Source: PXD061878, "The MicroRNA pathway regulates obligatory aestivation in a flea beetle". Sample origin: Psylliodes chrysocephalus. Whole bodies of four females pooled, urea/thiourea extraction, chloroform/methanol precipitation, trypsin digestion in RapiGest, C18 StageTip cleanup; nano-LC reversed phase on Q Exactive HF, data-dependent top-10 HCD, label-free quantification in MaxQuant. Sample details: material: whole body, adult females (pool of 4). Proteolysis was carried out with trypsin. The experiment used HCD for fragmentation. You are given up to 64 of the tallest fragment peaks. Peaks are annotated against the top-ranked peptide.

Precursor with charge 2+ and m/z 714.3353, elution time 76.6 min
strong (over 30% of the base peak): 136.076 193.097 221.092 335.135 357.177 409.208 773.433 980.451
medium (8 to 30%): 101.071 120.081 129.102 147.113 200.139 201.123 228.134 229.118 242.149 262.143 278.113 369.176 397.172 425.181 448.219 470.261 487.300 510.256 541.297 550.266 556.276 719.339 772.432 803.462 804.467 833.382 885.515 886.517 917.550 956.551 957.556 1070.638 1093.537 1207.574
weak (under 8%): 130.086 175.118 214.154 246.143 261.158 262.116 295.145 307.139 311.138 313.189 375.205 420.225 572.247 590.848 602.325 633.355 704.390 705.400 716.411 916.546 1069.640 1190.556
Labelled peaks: 120.081: F immonium | 129.102: y1-H2O | 130.086: y1-NH3 | 136.076: Y immonium | 147.113: y1 | 193.097: a2 | 200.139: internal-NL-CO | 221.092: b2 | 228.134: internal-NL | 261.158: internal-LF | 262.116: internal-FN | 262.143: y2 | 278.113: internal-YN | 295.145: internal-FF | 307.139: a3 | 311.138: internal-YF | 335.135: b3 | 375.205: internal-NLF | 409.208: y3 | 420.225: a4 | 425.181: internal-FNY | 448.219: b4 | 556.276: y4 | 572.247: internal-FNYF | 719.339: y5 | 833.382: y6 | 980.451: y7 | 1093.537: y8 | 1190.556: y9-NH3 | 1207.574: y9
Proposed peptides:
  GYNLFNYFFDK (99%)
Modified residues: none; Explained intensity: 57%; Bonds covered: 9 of 10; Protein match: NADH dehydrogenase [ubiquinone] 1 alpha subcomplex subunit 10, mitochondrial (PSYICH_LOCUS6308, A0A9P0CRQ9); Position in protein: 57-67; Organism: Psylliodes chrysocephalus; Precursor neutral mass: 1426.656 Da; Order not shown by the fragments: G1-Y2
Apparently also in the isolation window: DIQLALGLDLQAR (2+), giving 175.118: y1 | 229.118: b2 | 357.177: b3 | 470.261: b4 | 487.300: y4 | 541.297: b5 | 602.325: y5 | 772.432: y7 | 885.515: y8 | 956.551: y9 | 1069.640: y10